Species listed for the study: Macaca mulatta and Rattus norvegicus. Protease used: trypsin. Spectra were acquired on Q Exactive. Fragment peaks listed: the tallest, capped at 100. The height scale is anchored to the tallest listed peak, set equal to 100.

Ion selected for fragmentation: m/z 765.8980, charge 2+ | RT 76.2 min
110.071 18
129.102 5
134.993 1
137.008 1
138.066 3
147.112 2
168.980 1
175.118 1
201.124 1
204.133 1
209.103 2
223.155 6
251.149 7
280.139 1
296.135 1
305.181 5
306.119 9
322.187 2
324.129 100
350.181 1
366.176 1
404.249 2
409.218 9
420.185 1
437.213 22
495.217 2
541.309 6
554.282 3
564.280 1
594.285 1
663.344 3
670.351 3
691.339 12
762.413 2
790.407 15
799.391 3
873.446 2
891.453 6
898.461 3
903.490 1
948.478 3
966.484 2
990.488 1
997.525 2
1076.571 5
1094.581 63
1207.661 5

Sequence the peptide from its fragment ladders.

The neutral mass of the precursor (m/z 765.8980, 2+) is 1529.781 Da.

y series | from C-terminus | start H2O + H+ (19.018):
y1 147.112: +128.094 = K
y2 204.133: +57.021 = G
y3 305.181: +101.048 = T
y4 404.249: +99.068 = V
y5 541.309: +137.060 = H
y6 670.351: +129.042 = E
y7 799.391: +129.040 = E
y8 898.461: +99.070 = V
y9 997.525: +99.064 = V
y10 1094.581: +97.056 = P
y11 1207.661: +113.080 = L/I
Subtract the last y ion from the whole peptide (MH+): 323.13 = perhaps H + W (order unknown)

Take a proton (1.007) as the start and read the b series from the N-terminus:
b ion 324.129: +323.122 = perhaps H + W (order unknown)
b ion 437.213: +113.084 = L/I
b ion 990.488: +553.275 = an unresolved gap

Together the steps give <323.122>LPVVEEHVTGK, with each open stretch written as its mass. L = Leu or Ile.

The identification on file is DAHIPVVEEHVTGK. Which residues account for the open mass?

Gap 323.122 -> DAH (323.123)
Total: 1529.784 Da calculated, 1529.781 Da from the precursor.

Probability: 99%
Fragment matches: 147.11 = y1 +K; 204.13 = y2 +G; 305.18 = y3 +T; 404.25 = y4 +V; 541.31 = y5 +H; 670.35 = y6 +E; 799.39 = y7 +E; 898.46 = y8 +V; 997.53 = y9 +V; 1094.58 = y10 +P; 1207.66 = y11 +I; 324.13 = b3 +DAH; 437.21 = b4 +I; 990.49 = b9; 564.28 = b10^2 +H; 129.10 = y1-18; 1076.57 = y10-18; 306.12 = b3-18; 296.14 = a3; 409.22 = a4; 201.12 = internal VT; 209.10 = internal AH; 223.16 = internal HI-28; 251.15 = internal HI; 322.19 = internal AHI; 366.18 = internal EHV; 495.22 = internal VEEH; 554.28 = internal PVVEE; 691.34 = internal PVVEEH; 110.07 = immonium H